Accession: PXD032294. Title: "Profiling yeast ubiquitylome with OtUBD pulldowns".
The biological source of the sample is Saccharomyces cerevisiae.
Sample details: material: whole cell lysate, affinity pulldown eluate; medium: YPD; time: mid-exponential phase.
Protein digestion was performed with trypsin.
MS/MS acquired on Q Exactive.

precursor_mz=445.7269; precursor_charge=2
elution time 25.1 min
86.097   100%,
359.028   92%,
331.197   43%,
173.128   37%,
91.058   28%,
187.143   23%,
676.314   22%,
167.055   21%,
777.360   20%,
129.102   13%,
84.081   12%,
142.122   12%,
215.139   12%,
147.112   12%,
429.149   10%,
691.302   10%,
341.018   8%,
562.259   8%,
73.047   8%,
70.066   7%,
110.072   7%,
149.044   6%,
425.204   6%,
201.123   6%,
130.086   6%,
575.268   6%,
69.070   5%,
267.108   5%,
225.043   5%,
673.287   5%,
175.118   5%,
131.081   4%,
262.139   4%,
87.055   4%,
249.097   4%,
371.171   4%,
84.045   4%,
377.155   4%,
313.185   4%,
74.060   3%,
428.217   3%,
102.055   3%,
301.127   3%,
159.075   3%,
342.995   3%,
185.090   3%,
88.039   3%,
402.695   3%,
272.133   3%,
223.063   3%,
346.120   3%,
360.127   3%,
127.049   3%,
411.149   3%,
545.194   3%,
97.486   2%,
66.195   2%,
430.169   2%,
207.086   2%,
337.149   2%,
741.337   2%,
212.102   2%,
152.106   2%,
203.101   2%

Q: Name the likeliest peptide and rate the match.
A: ITTEDPSK
Estimated confidence: 99%
Other possibilities: none in contention

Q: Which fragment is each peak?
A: 70.07 immonium P, 74.06 immonium T, 84.05 immonium E-H2O, 84.08 immonium K-NH3, 86.10 immonium L/I, 88.04 immonium D, 102.06 immonium E, 129.10 y1-H2O, 130.09 y1-NH3, 147.11 y1, 187.14 a2, 215.14 b2, 313.19 y3-H2O, 331.20 y3, 428.22 y4-H2O, 575.27 y5, 676.31 y6, 777.36 y7

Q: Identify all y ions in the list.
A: y1, y3, y5, y6 and y7.

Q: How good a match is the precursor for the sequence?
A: The computed m/z is 445.7269; the error is therefore 0.0 ppm.

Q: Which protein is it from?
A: Pyruvate carboxylase 2 (PYC2, P32327), residues 363 to 370.

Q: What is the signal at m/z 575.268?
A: The peak at m/z 575.268 is the ion y5, which here means the last 5 residues (EDPSK), charge 1+.